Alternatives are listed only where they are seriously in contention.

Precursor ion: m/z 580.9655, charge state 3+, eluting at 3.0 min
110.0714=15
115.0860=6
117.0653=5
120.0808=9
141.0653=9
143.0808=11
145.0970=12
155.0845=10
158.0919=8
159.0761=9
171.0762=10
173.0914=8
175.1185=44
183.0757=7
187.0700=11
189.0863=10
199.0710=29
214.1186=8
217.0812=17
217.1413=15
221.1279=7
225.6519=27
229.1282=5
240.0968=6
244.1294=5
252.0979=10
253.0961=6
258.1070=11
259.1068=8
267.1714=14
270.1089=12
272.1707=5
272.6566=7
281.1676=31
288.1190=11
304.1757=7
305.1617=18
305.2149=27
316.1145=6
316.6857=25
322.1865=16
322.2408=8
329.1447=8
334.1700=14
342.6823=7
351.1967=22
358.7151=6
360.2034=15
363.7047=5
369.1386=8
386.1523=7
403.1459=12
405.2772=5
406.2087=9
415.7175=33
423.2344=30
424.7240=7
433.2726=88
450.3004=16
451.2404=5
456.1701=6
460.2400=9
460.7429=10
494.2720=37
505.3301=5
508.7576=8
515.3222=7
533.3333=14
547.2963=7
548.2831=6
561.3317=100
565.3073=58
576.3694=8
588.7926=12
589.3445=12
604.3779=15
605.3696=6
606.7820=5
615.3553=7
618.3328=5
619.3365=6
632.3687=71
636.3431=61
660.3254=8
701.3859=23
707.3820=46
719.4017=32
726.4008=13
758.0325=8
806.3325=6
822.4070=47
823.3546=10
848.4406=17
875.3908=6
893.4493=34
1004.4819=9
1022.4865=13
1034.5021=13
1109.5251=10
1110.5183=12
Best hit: (tmtpro)-QQASEADAAAATFR - 99%
PTMs: a TMTpro tag on the N-terminus | Chemical formula: C67[13C]7H118N20[15N]2O26 | Precursor mass error: -0.9 ppm | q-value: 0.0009 | Protein match: Galactose-1-phosphate uridylyltransferase (GALT, P07902) | Position in protein: 12-25 | Organism: Homo sapiens | Neutral mass: 1739.875 Da | Order taken from the database: none
Peak labels: 115.0860 [internal-AA-CO]; 120.0808 [imm F]; 141.0653 [internal-AS-H2O]; 143.0808 [internal-AA]; 145.0970 [internal-AT-CO]; 158.0919 [y1-NH3]; 159.0761 [internal-AS]; 173.0914 [internal-AT]; 175.1185 [y1]; 187.0700 [internal-AD]; 189.0863 [internal-SE-CO]; 199.0710 [internal-SE-H2O]; 214.1186 [internal-AAA]; 217.0812 [internal-SE]; 244.1294 [internal-AAT]; 258.1070 [internal-ADA]; 270.1089 [internal-ASE-H2O]; 288.1190 [internal-ASE]; 304.1757 [y2-H2O]; 305.1617 [y2-NH3]; 305.2149 [intact tag]; 316.1145 [internal-EAD]; 322.1865 [y2]; 329.1447 [internal-ADAA]; 403.1459 [internal-SEAD]; 405.2772 [a1]; 406.2087 [y3-NH3]; 423.2344 [y3]; 433.2726 [b1]; 494.2720 [y4]; 533.3333 [a2]; 547.2963 [y5-H2O]; 548.2831 [y5-NH3]; 561.3317 [b2]; 565.3073 [y5]; 604.3779 [a3]; 618.3328 [y6-H2O]; 632.3687 [b3]; 636.3431 [y6]; 701.3859 [b4-H2O]; 707.3820 [y7]; 719.4017 [b4]; 822.4070 [y8]; 848.4406 [b5]; 893.4493 [y9]; 1004.4819 [y10-H2O]; 1022.4865 [y10]; 1034.5021 [b7]; 1109.5251 [y11]

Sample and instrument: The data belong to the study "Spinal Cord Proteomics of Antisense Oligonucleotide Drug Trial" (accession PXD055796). The specimen is from Homo sapiens. Conditions of this sample: run type: fraction series; material: spinal cord tissue; extract: high-pH reversed-phase peptide fraction; fraction: 43. Enzyme used for proteolysis: trypsin. These are HCD spectra acquired on Orbitrap Astral.